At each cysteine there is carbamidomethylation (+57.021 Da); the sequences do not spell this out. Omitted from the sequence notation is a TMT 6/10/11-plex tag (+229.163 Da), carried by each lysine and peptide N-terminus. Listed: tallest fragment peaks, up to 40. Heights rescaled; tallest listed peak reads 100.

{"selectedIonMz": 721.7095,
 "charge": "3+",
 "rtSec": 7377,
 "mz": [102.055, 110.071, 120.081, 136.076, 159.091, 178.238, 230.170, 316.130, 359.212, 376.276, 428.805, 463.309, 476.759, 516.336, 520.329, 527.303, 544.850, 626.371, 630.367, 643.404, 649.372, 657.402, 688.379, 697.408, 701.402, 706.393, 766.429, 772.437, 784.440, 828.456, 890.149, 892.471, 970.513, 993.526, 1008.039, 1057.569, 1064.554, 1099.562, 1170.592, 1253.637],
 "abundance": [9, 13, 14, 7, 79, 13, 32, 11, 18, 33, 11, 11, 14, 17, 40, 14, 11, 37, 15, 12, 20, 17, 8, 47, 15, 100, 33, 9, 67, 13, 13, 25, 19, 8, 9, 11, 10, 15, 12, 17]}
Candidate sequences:
1. EPAVASWEATWGEGSK | near certain, 99%
Modifications: only the fixed ones; Mass error: +0.8 ppm; Share of listed intensity explained: 76%; Backbone bonds with an ion: 14 of 15; Protein match: LIM domain 7 (LMO7, A0ABI7W017); Species: Felis catus; Neutral mass: 2162.107 Da; Residues the ladder does not order: P2-A3
Fragment annotation: 376.276 is y1, 463.309 is y2, 520.329 is y3, 649.372 is y4, 706.393 is y5, 892.471 is y6, 993.526 is y7, 1064.554 is y8, 359.212 is b1, 527.303 is b3, 626.371 is b4, 697.408 is b5, 784.440 is b6, 970.513 is b7, 1099.562 is b8, 1170.592 is b9, 688.379 is y5-H2O, 766.429 is b6-H2O, 1253.637 is b10-H2O, 316.130 is internal-WE, 102.055 is immonium E, 159.091 is immonium W, 230.170 is intact tag

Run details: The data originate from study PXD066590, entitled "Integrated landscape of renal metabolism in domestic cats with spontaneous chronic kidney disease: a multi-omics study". The sample derives from Felis catus. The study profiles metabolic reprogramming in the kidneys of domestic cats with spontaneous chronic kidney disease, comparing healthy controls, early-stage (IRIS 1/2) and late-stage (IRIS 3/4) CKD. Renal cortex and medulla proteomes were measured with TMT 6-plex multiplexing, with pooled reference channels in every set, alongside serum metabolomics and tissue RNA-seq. Sample conditions: material: kidney medulla. Digested with trypsin. Measurements were performed with Orbitrap Fusion Lumos as the instrument.